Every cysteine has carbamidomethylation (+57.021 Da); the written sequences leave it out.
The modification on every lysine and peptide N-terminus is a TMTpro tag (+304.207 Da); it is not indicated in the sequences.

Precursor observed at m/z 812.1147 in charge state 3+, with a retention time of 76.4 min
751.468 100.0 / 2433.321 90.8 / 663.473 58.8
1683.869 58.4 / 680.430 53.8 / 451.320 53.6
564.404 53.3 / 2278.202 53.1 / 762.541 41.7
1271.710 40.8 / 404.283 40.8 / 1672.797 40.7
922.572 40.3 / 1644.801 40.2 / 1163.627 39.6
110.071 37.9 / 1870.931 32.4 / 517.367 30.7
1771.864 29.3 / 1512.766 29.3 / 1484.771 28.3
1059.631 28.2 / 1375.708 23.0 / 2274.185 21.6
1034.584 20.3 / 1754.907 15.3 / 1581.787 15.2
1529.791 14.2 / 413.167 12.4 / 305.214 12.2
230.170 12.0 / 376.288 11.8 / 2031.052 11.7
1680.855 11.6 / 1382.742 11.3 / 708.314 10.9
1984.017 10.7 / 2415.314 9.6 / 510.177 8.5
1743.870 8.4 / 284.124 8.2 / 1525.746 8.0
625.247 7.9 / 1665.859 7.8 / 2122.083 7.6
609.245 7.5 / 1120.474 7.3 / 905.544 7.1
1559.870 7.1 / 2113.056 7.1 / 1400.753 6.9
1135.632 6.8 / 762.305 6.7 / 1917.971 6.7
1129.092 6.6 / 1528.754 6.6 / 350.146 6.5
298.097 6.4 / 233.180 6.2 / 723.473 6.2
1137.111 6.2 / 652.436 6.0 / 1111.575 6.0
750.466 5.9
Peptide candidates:
* VLYAPGEEPDHCVVIK - 99%
Modifications: only the fixed ones | Molecular formula: C98[13C]14H178N22[15N]4O31S | Monoisotopic mass: 2433.3223 Da | Precursor mass error: -0.0 ppm | Intensity explained: 79% | Cleavages seen: 13 of 15 | Protein's organism: Rattus norvegicus | Neutral mass: 2433.322 Da | Order taken from the database: P5-G6, P9-D10
Peak assignments:
110.07 → Imm-H
284.12 → internal PGE
298.10 → internal HC
305.21 → whole tag
350.15 → internal PDH
376.29 → a1
404.28 → b1
413.17 → internal PGEE
451.32 → y1
510.18 → internal PDHC
517.37 → b2
564.40 → y2
609.25 → internal PDHCV
625.25 → internal PGEEPD
652.44 → a3
663.47 → y3
680.43 → b3
708.31 → internal PDHCVV
723.47 → a4
751.47 → b4
762.54 → y4
905.54 → b6
922.57 → y5
1034.58 → b7
1059.63 → y6
1135.63 → a8
1163.63 → b8
1271.71 → y8
1375.71 → b10
1382.74 → y9-18
1400.75 → y9
1484.77 → a11
1512.77 → b11
1529.79 → y10
1644.80 → a12
1665.86 → y12-18
1672.80 → b12
1683.87 → y12
1743.87 → a13
1754.91 → y13
1771.86 → b13
1870.93 → b14
1917.97 → y14
1984.02 → b15
2031.05 → y15

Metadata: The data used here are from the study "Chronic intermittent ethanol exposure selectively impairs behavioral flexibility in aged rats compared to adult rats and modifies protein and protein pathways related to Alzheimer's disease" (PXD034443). This one is from Rattus norvegicus. The peptides come from proteins digested with trypsin. The spectra were recorded on Q Exactive HF.